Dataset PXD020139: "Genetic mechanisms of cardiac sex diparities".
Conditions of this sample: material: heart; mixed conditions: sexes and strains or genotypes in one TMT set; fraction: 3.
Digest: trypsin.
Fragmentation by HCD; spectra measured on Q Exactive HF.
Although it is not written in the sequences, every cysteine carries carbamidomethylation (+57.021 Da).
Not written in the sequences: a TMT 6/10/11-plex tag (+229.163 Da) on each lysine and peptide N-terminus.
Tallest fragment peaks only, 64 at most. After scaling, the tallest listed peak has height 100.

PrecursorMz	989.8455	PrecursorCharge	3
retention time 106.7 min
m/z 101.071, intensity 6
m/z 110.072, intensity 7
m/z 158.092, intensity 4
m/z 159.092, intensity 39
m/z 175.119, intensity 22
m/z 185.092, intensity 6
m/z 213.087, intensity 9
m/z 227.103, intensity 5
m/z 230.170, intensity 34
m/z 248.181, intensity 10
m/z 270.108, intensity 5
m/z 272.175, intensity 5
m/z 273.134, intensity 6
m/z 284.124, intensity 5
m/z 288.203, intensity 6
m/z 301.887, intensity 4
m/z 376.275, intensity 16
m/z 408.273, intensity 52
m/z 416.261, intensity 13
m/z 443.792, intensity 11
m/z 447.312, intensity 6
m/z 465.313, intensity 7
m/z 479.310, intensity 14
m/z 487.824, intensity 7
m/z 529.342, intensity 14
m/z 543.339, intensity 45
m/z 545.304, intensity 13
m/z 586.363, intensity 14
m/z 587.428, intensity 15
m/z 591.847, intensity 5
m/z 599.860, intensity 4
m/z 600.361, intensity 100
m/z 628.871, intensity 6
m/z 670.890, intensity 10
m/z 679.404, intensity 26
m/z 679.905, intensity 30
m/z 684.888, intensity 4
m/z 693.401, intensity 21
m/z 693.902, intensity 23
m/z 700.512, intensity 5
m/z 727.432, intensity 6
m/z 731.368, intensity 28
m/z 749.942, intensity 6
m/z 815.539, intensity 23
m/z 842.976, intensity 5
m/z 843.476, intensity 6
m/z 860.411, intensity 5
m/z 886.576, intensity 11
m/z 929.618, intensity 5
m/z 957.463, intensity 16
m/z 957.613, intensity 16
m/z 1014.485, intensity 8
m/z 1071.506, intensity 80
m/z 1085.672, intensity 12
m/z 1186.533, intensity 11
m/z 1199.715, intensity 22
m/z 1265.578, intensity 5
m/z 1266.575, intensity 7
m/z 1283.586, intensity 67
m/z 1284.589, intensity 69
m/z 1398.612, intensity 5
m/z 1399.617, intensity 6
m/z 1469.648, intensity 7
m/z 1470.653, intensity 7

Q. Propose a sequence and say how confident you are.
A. KIDAAQNWLADPN[+0.9840]GGPEGEEQIR (confident, 99%)

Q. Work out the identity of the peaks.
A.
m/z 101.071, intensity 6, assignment imm Q
m/z 110.072, intensity 7, assignment ?
m/z 158.092, intensity 4, assignment y1-NH3
m/z 159.092, intensity 39, assignment imm W
m/z 175.119, intensity 22, assignment y1
m/z 185.092, intensity 6, assignment internal DP-CO
m/z 213.087, intensity 9, assignment internal DP
m/z 227.103, intensity 5, assignment internal PE
m/z 230.170, intensity 34, assignment cleaved tag
m/z 248.181, intensity 10, assignment ?
m/z 270.108, intensity 5, assignment internal PN[+0.9840]G
m/z 272.175, intensity 5, assignment ?
m/z 273.134, intensity 6, assignment ?
m/z 284.124, intensity 5, assignment internal ADP
m/z 288.203, intensity 6, assignment y2
m/z 301.887, intensity 4, assignment ?
m/z 376.275, intensity 16, assignment ?
m/z 408.273, intensity 52, assignment b3++
m/z 416.261, intensity 13, assignment y3
m/z 443.792, intensity 11, assignment b4++
m/z 447.312, intensity 6, assignment ?
m/z 465.313, intensity 7, assignment ?
m/z 479.310, intensity 14, assignment b5++
m/z 487.824, intensity 7, assignment ?
m/z 529.342, intensity 14, assignment ?
m/z 543.339, intensity 45, assignment b6++
m/z 545.304, intensity 13, assignment y4
m/z 586.363, intensity 14, assignment ?
m/z 587.428, intensity 15, assignment b1
m/z 591.847, intensity 5, assignment b7-NH3++
m/z 599.860, intensity 4, assignment ?
m/z 600.361, intensity 100, assignment b7++
m/z 628.871, intensity 6, assignment ?
m/z 670.890, intensity 10, assignment ?
m/z 679.404, intensity 26, assignment ?
m/z 679.905, intensity 30, assignment ?
m/z 684.888, intensity 4, assignment b8-NH3++
m/z 693.401, intensity 21, assignment b8++
m/z 693.902, intensity 23, assignment b8++ M+1
m/z 700.512, intensity 5, assignment b2
m/z 727.432, intensity 6, assignment ?
m/z 731.368, intensity 28, assignment y6
m/z 749.942, intensity 6, assignment b9++
m/z 815.539, intensity 23, assignment b3
m/z 842.976, intensity 5, assignment b11++
m/z 843.476, intensity 6, assignment b11++ M+1
m/z 860.411, intensity 5, assignment y7
m/z 886.576, intensity 11, assignment b4
m/z 929.618, intensity 5, assignment a5
m/z 957.463, intensity 16, assignment y8
m/z 957.613, intensity 16, assignment b5
m/z 1014.485, intensity 8, assignment y9
m/z 1071.506, intensity 80, assignment y10
m/z 1085.672, intensity 12, assignment b6
m/z 1186.533, intensity 11, assignment y11
m/z 1199.715, intensity 22, assignment b7
m/z 1265.578, intensity 5, assignment y12-H2O
m/z 1266.575, intensity 7, assignment y12-H2O M+1
m/z 1283.586, intensity 67, assignment y12
m/z 1284.589, intensity 69, assignment y12 M+1
m/z 1398.612, intensity 5, assignment y13
m/z 1399.617, intensity 6, assignment y13 M+1
m/z 1469.648, intensity 7, assignment y14
m/z 1470.653, intensity 7, assignment y14 M+1

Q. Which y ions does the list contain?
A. y1, y2, y3, y4, y6, y7, y8, y9, y10, y11, y12, y13 and y14.

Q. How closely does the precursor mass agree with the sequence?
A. By calculation the m/z is 989.8453, which means an error of +0.2 ppm.

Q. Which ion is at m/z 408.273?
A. m/z 408.273 is labelled b3++, which refers to the first 3 residues (KID), charge 2+.